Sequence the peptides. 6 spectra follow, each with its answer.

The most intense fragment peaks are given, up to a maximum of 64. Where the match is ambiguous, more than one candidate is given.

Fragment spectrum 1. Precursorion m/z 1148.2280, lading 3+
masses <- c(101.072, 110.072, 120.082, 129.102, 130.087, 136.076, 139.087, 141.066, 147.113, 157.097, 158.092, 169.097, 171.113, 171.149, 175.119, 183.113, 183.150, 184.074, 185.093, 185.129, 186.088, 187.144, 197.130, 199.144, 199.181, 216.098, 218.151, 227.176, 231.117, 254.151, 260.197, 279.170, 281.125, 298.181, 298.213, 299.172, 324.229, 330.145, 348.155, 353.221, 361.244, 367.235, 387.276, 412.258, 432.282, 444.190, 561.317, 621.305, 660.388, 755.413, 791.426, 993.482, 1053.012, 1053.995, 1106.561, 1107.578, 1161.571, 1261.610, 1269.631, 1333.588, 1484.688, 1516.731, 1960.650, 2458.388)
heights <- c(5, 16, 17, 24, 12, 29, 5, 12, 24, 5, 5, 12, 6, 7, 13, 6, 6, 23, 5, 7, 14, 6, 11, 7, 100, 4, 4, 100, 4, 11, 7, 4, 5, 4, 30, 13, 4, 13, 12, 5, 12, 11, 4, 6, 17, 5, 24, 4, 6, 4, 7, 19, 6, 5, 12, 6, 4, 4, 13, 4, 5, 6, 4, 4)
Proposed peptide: LLANPSYYSLTDPTHDGLSQYLSDMVEATLK
ID confidence: very likely
Not ruled out: none found
From protein: RNA helicase (NCU02685, Q7SH44)
Precursor neutral mass: 3441.662 Da
Residues whose order the peaks leave open: P5-D12, P13-Q20, S23-D24
Ion assignments:
101.072: Q immonium
110.072: H immonium
129.102: y1-H2O
130.087: y1-NH3
136.076: Y immonium
147.113: y1
157.097: int PS-CO
158.092: int AN-CO
171.113: int GL
185.093: int PS
185.129: int LA
186.088: int AN
199.181: a2
216.098: int SQ
227.176: b2
231.117: int MV
260.197: y2
298.213: b3
299.172: int LAN
330.145: int PSY-H2O
348.155: int PSY
361.244: y3
412.258: b4
432.282: y4
561.317: y5
660.388: y6
791.426: y7
993.482: y9
1053.012: y19^2+
1106.561: y10
1269.631: y11

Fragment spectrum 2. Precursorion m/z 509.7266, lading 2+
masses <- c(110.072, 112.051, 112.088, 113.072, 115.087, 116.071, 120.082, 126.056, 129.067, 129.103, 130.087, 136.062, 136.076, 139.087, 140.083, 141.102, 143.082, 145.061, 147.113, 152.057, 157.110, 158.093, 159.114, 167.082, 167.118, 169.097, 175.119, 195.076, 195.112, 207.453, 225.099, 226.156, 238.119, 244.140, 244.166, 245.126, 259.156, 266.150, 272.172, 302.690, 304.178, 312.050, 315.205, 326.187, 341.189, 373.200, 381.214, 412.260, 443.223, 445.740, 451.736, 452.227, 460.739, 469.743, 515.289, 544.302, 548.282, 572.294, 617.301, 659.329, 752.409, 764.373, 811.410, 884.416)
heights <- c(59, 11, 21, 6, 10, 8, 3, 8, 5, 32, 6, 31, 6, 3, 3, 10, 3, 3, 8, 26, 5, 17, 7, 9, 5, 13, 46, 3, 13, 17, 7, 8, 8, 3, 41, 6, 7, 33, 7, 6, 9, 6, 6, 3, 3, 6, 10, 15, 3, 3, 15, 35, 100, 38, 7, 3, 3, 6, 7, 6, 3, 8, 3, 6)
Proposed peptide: RFS(+79.97)QASSR
ID confidence: very likely
Not ruled out: none found
From protein: Protein kinase domain-containing protein (stk-19, Q7S434)
Precursor neutral mass: 1017.439 Da
Residues whose order the peaks leave open: R1-F2, Q4-S7
Ion assignments:
112.088: R-NH3 immonium
120.082: F immonium
157.110: y1-H2O
158.093: y1-NH3
175.119: y1
244.140: y2-H2O
245.126: y2-NH3
304.178: b2
373.200: b3-H3PO4
460.739: precursor-H3PO4^2+
548.282: y5
572.294: b5-H3PO4
617.301: y6-H3PO4
659.329: b6-H3PO4
764.373: y7-H3PO4

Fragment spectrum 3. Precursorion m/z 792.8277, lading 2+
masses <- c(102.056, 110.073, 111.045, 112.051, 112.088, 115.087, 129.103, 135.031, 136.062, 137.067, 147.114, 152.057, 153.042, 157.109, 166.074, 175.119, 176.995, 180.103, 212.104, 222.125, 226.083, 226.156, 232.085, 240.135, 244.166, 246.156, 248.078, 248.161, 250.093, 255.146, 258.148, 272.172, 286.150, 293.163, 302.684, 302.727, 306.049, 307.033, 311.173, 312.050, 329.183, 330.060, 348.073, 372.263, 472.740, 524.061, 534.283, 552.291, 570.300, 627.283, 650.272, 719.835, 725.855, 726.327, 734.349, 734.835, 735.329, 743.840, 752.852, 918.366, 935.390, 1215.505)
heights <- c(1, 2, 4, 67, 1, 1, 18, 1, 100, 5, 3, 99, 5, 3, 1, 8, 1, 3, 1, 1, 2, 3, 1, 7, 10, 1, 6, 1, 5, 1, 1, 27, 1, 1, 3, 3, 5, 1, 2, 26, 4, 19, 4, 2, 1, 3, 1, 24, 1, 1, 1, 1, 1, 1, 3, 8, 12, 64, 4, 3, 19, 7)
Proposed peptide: RESMTAGSDGPGS(+79.97)PR
ID confidence: very likely
Not ruled out: none found
From protein: Uncharacterized protein (NCU05219, V5IP34)
Precursor neutral mass: 1583.641 Da
Residues whose order the peaks leave open: R1-E2, S3-D9, G10-S13
Ion assignments:
102.056: E immonium
112.088: R-NH3 immonium
157.109: y1-H2O
175.119: y1
212.104: int GPG
255.146: y2-NH3
272.172: y2
286.150: b2
552.291: y6-H3PO4
650.272: y6
743.840: precursor-H3PO4^2+
918.366: b9-NH3
935.390: b9
1215.505: b13-H3PO4

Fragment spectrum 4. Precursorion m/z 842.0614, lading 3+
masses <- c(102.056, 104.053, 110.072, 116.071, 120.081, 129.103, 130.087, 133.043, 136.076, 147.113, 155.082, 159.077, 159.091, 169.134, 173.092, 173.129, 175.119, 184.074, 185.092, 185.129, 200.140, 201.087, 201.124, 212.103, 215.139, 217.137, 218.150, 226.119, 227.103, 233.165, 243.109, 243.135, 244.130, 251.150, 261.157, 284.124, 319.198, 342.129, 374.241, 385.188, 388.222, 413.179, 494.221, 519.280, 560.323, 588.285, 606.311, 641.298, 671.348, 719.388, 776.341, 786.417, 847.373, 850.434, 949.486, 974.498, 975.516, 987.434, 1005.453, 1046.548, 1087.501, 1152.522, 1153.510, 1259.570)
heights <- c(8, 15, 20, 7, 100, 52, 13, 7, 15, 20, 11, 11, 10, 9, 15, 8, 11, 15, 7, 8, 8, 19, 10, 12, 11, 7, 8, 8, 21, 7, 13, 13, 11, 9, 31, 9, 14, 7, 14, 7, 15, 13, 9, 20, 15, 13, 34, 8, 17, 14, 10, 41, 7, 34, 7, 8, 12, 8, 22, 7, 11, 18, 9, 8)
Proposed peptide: KADAMAMGATGFIATGEDPEWLNK
ID confidence: near certain
Not ruled out: none found
From protein: alcohol dehydrogenase (NADP(+)) (NCU08402, Q7SC51)
Precursor neutral mass: 2523.162 Da
Residues whose order the peaks leave open: K1-A2, D3-A6, M7-G8, T10-G11, I13-T15, G16-D18, P19-E20
Ion assignments:
102.056: E immonium
104.053: M immonium
120.081: F immonium
129.103: y1-H2O
130.087: y1-NH3
147.113: y1
155.082: int AT-H2O
159.077: int TG
159.091: W immonium
173.092: int AT
185.092: b4-NH3^2+
185.129: int IA
200.140: b2
227.103: int PE
244.130: y2-NH3
261.157: y2
342.129: int EDP
374.241: y3
494.221: b11-H2O^2+
560.323: y4
588.285: b6
671.348: y5-H2O
776.341: b8
786.417: y6
847.373: b9
987.434: b11-H2O
1005.453: b11
1087.501: y9
1152.522: b12

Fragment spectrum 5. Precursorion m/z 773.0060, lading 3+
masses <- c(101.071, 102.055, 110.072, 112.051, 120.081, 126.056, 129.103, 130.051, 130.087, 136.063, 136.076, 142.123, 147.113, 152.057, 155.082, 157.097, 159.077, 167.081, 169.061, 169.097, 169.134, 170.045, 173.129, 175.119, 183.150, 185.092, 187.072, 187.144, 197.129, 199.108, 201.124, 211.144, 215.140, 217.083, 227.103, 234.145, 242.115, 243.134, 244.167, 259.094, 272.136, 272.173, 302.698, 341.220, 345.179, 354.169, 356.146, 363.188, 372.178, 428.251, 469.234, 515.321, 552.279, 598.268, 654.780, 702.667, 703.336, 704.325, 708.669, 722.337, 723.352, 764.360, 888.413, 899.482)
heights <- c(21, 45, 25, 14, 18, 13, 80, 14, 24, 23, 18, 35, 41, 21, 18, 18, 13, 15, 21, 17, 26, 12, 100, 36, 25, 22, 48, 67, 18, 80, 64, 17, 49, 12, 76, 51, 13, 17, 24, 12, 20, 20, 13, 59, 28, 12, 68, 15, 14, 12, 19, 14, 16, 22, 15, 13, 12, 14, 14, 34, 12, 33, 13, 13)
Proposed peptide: ITPEEIEVPRS(+79.97)PS(+79.97)PFDESK
ID confidence: very likely
Not ruled out: none found
From protein: Involucrin repeat protein (NCU02793, V5IRA6)
Precursor neutral mass: 2315.996 Da
Residues whose order the peaks leave open: I1-T2, P3-S13, P14-D16
Ion assignments:
102.055: E immonium
120.081: F immonium
129.103: y1-H2O
130.087: y1-NH3
147.113: y1
187.144: a2
197.129: b2-H2O
215.140: b2
234.145: y2
345.179: y3-H2O
354.169: int EEI-H2O
356.146: int PEE
363.188: y3
372.178: int EEI
654.780: y11-H3PO4^2+
704.325: y6-H2O
722.337: y6
888.413: y8-H3PO4

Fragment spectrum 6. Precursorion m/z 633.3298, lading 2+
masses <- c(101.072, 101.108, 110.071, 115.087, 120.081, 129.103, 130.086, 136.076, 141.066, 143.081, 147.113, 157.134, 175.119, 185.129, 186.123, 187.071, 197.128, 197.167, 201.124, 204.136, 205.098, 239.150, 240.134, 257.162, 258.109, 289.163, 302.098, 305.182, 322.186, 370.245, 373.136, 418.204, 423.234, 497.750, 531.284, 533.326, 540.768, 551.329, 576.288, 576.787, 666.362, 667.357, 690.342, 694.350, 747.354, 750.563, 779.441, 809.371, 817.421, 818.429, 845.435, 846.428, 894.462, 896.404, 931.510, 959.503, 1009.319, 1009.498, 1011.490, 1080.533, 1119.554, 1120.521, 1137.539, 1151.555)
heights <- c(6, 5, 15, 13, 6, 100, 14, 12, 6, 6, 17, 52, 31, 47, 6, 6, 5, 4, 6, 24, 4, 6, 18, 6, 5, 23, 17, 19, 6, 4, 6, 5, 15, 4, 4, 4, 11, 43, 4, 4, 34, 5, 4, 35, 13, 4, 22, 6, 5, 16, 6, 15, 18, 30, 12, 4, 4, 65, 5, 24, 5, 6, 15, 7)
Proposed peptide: KQLSDYLENR
ID confidence: near certain
Not ruled out: none found
From protein: Nucleolar protein 58 (nop-58, Q8X066)
Precursor neutral mass: 1264.645 Da
Residues whose order the peaks leave open: none
Ion assignments:
101.072: Q immonium
101.108: a1
136.076: Y immonium
175.119: y1
239.150: b2-H2O
240.134: b2-NH3
257.162: b2
289.163: y2
370.245: b3
418.204: y3
531.284: y4
694.350: y5
809.371: y6
896.404: y7
1009.498: y8
1119.554: y9-H2O
1120.521: y9-NH3
1137.539: y9

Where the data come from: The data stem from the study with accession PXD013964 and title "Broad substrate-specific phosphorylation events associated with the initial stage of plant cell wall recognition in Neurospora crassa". Species of origin: Neurospora crassa. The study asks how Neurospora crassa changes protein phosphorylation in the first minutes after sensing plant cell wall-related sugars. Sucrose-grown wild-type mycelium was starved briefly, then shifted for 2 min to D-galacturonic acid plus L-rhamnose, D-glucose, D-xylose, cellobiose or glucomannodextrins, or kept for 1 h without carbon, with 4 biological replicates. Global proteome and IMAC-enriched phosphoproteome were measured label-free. The proteins had been digested by trypsin. For these measurements the instrument was Q Exactive.